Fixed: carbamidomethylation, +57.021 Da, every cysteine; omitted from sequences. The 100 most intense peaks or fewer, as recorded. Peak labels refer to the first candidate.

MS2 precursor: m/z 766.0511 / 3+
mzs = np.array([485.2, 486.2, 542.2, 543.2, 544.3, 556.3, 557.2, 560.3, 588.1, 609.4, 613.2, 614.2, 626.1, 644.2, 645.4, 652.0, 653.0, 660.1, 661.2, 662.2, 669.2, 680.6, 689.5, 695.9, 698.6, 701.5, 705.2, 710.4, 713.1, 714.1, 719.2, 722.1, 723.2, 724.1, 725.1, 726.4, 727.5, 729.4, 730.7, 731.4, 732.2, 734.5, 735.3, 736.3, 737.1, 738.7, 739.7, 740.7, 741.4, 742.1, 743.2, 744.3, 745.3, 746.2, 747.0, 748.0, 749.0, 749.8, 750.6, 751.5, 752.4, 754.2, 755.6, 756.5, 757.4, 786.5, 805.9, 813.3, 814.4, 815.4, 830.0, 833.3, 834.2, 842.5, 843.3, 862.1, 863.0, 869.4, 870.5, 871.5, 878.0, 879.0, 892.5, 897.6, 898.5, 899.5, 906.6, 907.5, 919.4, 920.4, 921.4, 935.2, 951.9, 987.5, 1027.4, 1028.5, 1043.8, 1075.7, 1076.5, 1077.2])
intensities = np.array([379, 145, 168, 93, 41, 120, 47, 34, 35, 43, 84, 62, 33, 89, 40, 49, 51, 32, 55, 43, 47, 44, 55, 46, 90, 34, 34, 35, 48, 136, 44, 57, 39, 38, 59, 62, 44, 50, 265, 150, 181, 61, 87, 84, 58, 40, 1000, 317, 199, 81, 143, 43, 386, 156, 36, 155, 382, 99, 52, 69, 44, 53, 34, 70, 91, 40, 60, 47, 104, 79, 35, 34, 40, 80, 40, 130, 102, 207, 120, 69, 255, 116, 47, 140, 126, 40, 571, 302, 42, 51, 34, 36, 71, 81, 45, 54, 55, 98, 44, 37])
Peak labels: no ion series assigned
Ranking: no confident match
Neutral mass: 2295.131 Da

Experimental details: Conditions of this sample: material: liver. Proteins were digested with trypsin. The method of fragmentation was CID. Expect fragment mass errors of up to 0.5 m/z.